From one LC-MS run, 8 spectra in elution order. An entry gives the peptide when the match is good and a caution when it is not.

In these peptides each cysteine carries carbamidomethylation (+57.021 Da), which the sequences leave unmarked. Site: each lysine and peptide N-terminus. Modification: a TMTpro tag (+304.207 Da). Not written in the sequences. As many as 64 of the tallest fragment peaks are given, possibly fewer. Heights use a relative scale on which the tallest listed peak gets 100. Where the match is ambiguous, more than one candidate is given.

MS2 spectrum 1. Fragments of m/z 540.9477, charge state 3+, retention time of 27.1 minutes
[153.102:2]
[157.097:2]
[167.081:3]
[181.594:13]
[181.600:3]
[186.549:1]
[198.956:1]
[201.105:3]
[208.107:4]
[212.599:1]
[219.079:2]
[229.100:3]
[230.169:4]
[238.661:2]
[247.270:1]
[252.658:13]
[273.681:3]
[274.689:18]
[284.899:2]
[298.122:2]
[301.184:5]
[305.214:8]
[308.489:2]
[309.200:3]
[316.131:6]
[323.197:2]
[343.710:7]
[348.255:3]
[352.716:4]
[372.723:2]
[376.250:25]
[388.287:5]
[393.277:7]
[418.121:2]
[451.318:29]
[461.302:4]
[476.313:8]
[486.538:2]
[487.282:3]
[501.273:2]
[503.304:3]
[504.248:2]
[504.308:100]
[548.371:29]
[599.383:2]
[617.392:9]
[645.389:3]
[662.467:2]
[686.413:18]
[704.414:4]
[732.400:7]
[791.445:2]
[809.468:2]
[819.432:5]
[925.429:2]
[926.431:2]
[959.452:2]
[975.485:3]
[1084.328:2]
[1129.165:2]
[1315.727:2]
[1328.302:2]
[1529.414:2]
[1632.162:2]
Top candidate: AQPMSSS[Phospho]PK
Confidence: 0.98
Molecular formula: C54[13C]14H116N13[15N]4O23PS; Share of listed intensity explained: 65%
Ion assignments: 201.105 internal-PM-CO; 219.079 internal-MS; 229.100 internal-PM; 274.689 y2++; 298.122 internal-PMS-H2O; 305.214 intact tag; 309.200 y3-H3PO4++; 316.131 internal-PMS; 348.255 a1; 352.716 y4-H3PO4++; 376.250 b1; 451.318 y1; 476.313 a2; 487.282 b2-NH3; 504.308 b2; 548.371 y2; 617.392 y3-H3PO4; 732.400 b4; 819.432 b5; 975.485 b7-H3PO4

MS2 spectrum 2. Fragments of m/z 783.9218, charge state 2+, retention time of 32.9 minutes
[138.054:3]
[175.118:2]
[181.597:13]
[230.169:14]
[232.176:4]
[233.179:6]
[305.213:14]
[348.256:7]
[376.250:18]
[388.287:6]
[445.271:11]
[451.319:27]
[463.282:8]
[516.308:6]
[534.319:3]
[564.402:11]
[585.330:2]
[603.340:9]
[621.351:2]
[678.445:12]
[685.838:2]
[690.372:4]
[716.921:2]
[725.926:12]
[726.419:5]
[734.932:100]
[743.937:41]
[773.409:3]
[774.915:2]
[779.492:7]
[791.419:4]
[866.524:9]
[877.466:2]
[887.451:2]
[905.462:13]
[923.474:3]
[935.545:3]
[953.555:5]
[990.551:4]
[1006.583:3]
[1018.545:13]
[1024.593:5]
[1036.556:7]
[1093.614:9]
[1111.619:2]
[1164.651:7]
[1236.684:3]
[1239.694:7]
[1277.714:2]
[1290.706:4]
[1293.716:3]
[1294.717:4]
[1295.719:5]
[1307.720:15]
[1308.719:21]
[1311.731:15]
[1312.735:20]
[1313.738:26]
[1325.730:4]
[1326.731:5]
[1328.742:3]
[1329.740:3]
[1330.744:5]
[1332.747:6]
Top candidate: AS[Phospho]ASSTNLK
Confidence: 0.50
Next best: ASAS[Phospho]STNLK (0.35); ASASS[Phospho]TNLK (0.15)
Ion assignments, taking the likeliest candidate: 305.213 intact tag; 348.256 a1; 376.250 b1; 445.271 b2-H3PO4; 451.319 y1; 516.308 b3-H3PO4; 564.402 y2; 603.340 b4-H3PO4; 678.445 y3; 690.372 b5-H3PO4; 734.932 precursor-H3PO4++; 774.915 precursor-H2O++; 779.492 y4; 791.419 b6-H3PO4; 866.524 y5; 905.462 b7-H3PO4; 935.545 y6-H2O; 953.555 y6; 1006.583 y7-H2O; 1018.545 b8-H3PO4; 1024.593 y7; 1093.614 y8-H3PO4

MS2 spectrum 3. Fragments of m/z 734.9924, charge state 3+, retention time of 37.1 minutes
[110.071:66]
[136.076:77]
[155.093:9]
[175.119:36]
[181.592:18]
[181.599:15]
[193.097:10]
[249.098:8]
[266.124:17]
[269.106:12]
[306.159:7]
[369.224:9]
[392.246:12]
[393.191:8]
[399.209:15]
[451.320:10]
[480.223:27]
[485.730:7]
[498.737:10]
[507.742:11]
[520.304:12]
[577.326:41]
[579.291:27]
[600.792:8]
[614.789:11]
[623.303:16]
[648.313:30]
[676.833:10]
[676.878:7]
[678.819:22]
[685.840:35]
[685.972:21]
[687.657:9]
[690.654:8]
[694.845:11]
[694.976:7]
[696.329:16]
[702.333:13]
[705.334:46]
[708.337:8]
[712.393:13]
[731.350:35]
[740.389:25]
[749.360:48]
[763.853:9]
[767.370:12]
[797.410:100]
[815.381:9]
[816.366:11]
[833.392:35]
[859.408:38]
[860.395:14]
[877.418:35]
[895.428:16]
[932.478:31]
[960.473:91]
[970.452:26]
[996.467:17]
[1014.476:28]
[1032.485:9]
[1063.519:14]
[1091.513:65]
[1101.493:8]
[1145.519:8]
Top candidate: SQGYGYMHQTS[Phospho]VSSMR
Confidence: 0.98
Molecular formula: C83[13C]7H141N24[15N]2O32PS2; Share of listed intensity explained: 62%; Protein's organism: Mus musculus
Ion assignments: 110.071 imm. H; 136.076 imm. Y; 175.119 y1; 266.124 internal-HQ; 269.106 internal-MH; 306.159 y2; 392.246 b1; 393.191 y3; 480.223 y4; 507.742 y9-H3PO4++; 520.304 b2; 577.326 b3; 579.291 y5; 614.789 b8++; 648.313 y6-H3PO4; 678.819 b9++; 702.333 precursor-H3PO4+++; 712.393 a4; 740.389 b4; 749.360 y7-H3PO4; 763.853 b11-H3PO4++; 797.410 b5; 877.418 y8-H3PO4; 932.478 a6; 960.473 b6; 1014.476 y9-H3PO4; 1063.519 a7; 1091.513 b7; 1145.519 y10-H3PO4

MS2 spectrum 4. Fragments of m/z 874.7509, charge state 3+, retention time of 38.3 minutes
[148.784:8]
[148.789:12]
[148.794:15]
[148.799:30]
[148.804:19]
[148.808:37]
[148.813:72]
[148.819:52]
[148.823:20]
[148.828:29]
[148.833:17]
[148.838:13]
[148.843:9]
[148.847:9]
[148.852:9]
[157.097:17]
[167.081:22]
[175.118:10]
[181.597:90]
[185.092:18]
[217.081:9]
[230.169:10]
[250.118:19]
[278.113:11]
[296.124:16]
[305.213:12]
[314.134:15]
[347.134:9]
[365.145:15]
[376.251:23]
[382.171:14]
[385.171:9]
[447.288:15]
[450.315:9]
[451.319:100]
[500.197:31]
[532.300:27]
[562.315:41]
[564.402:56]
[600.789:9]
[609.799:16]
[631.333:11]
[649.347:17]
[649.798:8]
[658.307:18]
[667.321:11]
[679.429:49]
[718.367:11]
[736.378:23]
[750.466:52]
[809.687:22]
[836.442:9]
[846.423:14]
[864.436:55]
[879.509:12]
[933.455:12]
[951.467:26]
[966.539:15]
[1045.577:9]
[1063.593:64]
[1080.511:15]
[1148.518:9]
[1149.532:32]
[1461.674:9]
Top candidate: AADSSQSES[Phospho]PSQPSEADIK
Confidence: 0.90
Next best: AADSSQSESPS[Phospho]QPSEADIK (0.05)
Molecular formula: C93[13C]14H175N24[15N]4O45P; Share of listed intensity explained: 57%; Protein's organism: Mus musculus
Ion assignments, taking the likeliest candidate: 157.097 internal-PS-CO; 167.081 internal-PS-H2O; 185.092 internal-PS; 217.081 internal-SE; 296.124 internal-PSE-H2O; 305.213 intact tag; 314.134 internal-PSE; 376.251 b1; 385.171 internal-PSEA; 447.288 b2; 451.319 y1; 500.197 internal-PSEAD; 532.300 y7++; 562.315 b3; 564.402 y2; 631.333 b4-H2O; 649.347 b4; 679.429 y3; 718.367 b5-H2O; 736.378 b5; 750.466 y4; 836.442 a6; 846.423 b6-H2O; 864.436 b6; 879.509 y5; 933.455 b7-H2O; 951.467 b7; 966.539 y6; 1045.577 y7-H2O; 1063.593 y7; 1080.511 b8; 1149.532 b9-H3PO4; 1461.674 b12-H3PO4

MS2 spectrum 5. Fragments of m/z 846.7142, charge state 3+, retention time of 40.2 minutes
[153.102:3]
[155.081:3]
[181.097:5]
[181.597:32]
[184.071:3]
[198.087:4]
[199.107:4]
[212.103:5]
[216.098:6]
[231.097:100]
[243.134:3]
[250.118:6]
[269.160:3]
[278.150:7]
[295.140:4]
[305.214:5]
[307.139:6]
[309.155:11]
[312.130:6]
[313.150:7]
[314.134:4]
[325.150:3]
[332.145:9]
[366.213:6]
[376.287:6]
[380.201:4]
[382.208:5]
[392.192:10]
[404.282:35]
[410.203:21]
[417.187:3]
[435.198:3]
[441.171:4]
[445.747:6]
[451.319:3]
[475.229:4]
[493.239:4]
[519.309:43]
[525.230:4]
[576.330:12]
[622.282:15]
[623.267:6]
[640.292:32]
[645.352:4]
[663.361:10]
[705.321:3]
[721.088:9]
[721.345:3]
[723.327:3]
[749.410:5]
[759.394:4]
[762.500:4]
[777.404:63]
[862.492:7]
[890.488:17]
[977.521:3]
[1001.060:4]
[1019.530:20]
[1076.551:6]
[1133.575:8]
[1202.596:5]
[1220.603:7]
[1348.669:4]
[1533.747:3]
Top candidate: VDGSNLEGGSQQGPST[Phospho]PPNTPD
Confidence: 0.70
Next best: VDGSNLEGGSQQGPS[Phospho]TPPNTPD (0.25)
Protein's organism: Mus musculus
Ion assignments, taking the likeliest candidate: 155.081 internal-GP; 181.097 internal-TP-H2O; 198.087 internal-SQ-H2O; 199.107 internal-TP; 212.103 internal-PN; 216.098 internal-SQ; 231.097 y2; 243.134 internal-LE; 295.140 internal-PNT-H2O; 305.214 intact tag; 309.155 internal-PPN; 313.150 internal-PNT; 314.134 y3-H2O; 332.145 y3; 376.287 a1; 404.282 b1; 410.203 internal-PPNT; 519.309 b2; 525.230 y5-H2O; 576.330 b3; 622.282 y6-H2O; 623.267 y6-NH3; 640.292 y6; 645.352 b4-H2O; 663.361 b4; 723.327 y7-H3PO4; 749.410 a5; 759.394 b5-H2O; 777.404 b5; 862.492 a6; 890.488 b6; 1019.530 b7; 1076.551 b8; 1133.575 b9; 1202.596 b10-H2O; 1220.603 b10; 1348.669 b11; 1533.747 b13

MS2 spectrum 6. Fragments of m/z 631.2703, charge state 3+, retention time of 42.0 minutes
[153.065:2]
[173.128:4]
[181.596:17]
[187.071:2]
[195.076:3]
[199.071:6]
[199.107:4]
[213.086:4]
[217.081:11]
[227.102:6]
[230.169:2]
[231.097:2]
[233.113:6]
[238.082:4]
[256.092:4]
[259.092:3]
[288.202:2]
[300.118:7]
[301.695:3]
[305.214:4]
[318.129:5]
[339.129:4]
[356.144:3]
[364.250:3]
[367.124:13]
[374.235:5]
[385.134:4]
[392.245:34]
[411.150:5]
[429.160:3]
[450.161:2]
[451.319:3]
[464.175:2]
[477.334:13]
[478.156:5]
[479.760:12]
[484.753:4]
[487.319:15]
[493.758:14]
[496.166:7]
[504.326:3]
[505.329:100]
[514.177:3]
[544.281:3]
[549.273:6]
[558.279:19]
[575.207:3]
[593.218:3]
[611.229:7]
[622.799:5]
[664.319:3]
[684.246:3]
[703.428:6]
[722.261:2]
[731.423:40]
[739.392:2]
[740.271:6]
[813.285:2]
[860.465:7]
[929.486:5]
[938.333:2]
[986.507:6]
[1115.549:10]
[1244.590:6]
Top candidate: SLPEES[Phospho]GEETDTVD
Confidence: 0.99
Molecular formula: C68[13C]7H120N15[15N]2O37P; Share of listed intensity explained: 61%; Protein's organism: Mus musculus
Ion assignments: 187.071 internal-GE; 199.071 internal-TD-H2O; 199.107 internal-PE-CO; 213.086 internal-ET-H2O; 217.081 internal-TD; 227.102 internal-PE; 231.097 internal-ET; 233.113 y2; 259.092 internal-EE; 300.118 internal-TDT-H2O; 305.214 intact tag; 318.129 internal-TDT; 356.144 internal-PEE; 364.250 a1; 392.245 b1; 477.334 a2; 487.319 b2-H2O; 505.329 b2; 703.428 a4; 731.423 b4; 860.465 b5; 929.486 b6-H3PO4; 986.507 b7-H3PO4; 1115.549 b8-H3PO4; 1244.590 b9-H3PO4

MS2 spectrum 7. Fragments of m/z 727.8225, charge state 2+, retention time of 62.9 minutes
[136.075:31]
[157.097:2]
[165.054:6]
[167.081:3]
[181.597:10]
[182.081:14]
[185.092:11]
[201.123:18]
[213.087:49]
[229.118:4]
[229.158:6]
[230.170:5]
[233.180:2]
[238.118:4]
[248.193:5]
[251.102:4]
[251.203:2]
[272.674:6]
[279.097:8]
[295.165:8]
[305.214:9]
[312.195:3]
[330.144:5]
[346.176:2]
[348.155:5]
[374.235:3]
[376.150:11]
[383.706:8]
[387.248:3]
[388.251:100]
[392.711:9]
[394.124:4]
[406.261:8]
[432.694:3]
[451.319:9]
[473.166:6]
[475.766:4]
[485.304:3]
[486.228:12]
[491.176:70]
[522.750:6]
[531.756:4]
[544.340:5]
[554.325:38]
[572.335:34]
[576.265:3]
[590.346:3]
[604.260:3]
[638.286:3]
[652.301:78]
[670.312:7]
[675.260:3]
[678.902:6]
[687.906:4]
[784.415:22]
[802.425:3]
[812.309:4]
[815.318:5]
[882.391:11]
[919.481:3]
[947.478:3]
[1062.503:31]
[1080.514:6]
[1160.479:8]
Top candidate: T[Phospho]PSPDYDLY
Confidence: 0.90
Next best: TPS[Phospho]PDYDLY (0.05)
Molecular formula: C57[13C]7H93N10[15N]2O24P; Share of listed intensity explained: 47%; Protein's organism: Mus musculus
Ion assignments, taking the likeliest candidate: 136.075 imm. Y; 182.081 y1; 295.165 y2; 305.214 intact tag; 376.150 internal-PDY; 394.124 internal-DYD; 485.304 b2-H3PO4; 486.228 b1; 491.176 internal-PDYD; 572.335 b3-H3PO4; 604.260 internal-PDYDL; 652.301 b3-H2O; 670.312 b3; 675.260 internal-PSPDYD; 784.415 b5-H3PO4; 882.391 b5; 947.478 b6-H3PO4; 1062.503 b7-H3PO4; 1160.479 b7

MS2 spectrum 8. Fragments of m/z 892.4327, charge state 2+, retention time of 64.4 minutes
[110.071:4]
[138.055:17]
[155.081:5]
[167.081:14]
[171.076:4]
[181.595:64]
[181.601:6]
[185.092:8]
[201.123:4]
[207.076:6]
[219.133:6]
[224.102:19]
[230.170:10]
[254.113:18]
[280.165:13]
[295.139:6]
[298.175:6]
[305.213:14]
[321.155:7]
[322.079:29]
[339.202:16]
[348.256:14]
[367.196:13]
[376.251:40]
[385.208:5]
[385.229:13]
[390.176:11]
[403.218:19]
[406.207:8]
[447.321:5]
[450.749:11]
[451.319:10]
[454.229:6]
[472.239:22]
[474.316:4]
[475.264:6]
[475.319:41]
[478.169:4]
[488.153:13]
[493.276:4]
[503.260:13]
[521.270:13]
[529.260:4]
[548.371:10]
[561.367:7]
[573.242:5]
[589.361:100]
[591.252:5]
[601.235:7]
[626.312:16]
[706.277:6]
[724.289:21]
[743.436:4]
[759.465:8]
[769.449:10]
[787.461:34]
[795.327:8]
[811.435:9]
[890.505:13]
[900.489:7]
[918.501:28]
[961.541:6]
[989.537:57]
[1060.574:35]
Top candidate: AVNPTMAAPGS[Phospho]PSLS
Confidence: 0.99
Molecular formula: C67[13C]7H124N17[15N]2O27PS; Share of listed intensity explained: 64%; Protein's organism: Mus musculus
Ion assignments: 155.081 internal-PG; 167.081 internal-PS-H2O; 185.092 internal-PS; 201.123 y2-H2O; 219.133 y2; 280.165 internal-PSL-H2O; 298.175 internal-PSL; 305.213 intact tag; 322.079 internal-PGS[Phospho]; 348.256 a1; 376.251 b1; 385.208 y4-H2O; 403.218 y4; 447.321 a2; 472.239 y5-H3PO4; 475.319 b2; 529.260 y6-H3PO4; 561.367 a3; 589.361 b3; 626.312 y7-H3PO4; 706.277 y7-H2O; 724.289 y7; 759.465 a5; 769.449 b5-H2O; 787.461 b5; 795.327 y8; 890.505 a6; 900.489 b6-H2O; 918.501 b6; 961.541 a7; 989.537 b7; 1060.574 b8

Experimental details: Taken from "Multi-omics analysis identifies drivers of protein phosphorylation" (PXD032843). The sample derives from Mus musculus. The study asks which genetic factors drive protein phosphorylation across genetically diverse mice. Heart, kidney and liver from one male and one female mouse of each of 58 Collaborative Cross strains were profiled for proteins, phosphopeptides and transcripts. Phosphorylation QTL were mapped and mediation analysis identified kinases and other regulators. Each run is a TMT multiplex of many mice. Experimental condition: strain: Collaborative Cross strains (mixed in multiplex); material: heart; treatment: fasted 6 hours; extract: Fe-NTA phosphopeptide enrichment; multiplexed samples: male and female mice of 58 Collaborative Cross strains plus pooled reference. The digestion used trypsin. Fragment ions were generated by HCD.